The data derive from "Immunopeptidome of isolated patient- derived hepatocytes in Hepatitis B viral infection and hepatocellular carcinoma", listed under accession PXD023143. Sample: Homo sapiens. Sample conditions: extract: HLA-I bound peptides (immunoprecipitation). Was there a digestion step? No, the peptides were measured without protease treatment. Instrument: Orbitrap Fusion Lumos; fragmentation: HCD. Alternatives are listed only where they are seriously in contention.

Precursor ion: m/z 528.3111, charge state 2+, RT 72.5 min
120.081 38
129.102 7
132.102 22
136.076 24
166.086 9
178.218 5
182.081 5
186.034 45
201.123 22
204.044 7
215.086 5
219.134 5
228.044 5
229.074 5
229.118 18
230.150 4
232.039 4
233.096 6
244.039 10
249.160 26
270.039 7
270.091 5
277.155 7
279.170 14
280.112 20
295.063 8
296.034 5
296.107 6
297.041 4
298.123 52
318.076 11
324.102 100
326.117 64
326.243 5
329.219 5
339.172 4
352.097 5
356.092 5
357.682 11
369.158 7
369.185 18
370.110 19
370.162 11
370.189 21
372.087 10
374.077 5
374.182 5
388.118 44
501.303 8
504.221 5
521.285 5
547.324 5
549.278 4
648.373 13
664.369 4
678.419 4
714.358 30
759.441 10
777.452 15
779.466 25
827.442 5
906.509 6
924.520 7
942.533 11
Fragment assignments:
* 132.10 = y1+
* 279.17 = y2+
* 678.42 = y6+
* 779.47 = y7+
* 942.53 = y8+
* 277.16 = b2+
* 777.45 = b7+
* 924.52 = b8+
* 759.44 = b7-H2O+
* 906.51 = b8-H2O+
* 249.16 = a2+
* 329.22 = internal TKV
* 120.08 = F immonium
* 136.08 = Y immonium
Candidate sequences:
- IYTKVTAFL | 0.99
Modified residues: none | Calculated monoisotopic mass: 1054.6063 Da | Error: +1.3 ppm | Bonds covered: 5 of 8 | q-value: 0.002 | Stretches of unproven order: K4-A7